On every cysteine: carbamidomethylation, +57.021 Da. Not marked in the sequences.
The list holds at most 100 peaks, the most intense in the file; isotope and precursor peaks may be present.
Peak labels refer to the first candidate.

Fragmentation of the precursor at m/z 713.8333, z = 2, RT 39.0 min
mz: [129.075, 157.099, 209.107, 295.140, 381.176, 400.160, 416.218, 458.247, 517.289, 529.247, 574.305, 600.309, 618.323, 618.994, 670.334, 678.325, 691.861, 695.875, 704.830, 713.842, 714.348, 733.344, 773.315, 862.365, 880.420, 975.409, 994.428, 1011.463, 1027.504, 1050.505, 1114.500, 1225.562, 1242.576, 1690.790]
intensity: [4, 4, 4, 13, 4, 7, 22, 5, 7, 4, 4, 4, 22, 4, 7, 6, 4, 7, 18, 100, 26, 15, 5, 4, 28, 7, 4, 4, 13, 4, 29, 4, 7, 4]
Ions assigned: 157.099 -> a2, 295.140 -> b3-18, 416.218 -> y4, 529.247 -> b5-18, 600.309 -> y6-18, 618.323 -> y6, 704.830 -> prec-18^2, 733.344 -> y7, 880.420 -> y8, 994.428 -> b9-17, 1011.463 -> b9, 1027.504 -> y9, 1114.500 -> y10, 1225.562 -> y11-17, 1242.576 -> y11
Likeliest peptide: SPQSFFDTTPSGR
Confidence in the match: 0.99
Other possibilities: none
Mods: none; Molecular formula: C62H91N17O22; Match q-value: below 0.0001; Precursor neutral mass: 1425.652 Da

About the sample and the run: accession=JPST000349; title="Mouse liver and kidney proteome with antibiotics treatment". The sample under study is from Mus musculus. Conditions of this sample: material: liver. Digestion enzyme: trypsin. The peptides were measured on TripleTOF 5600.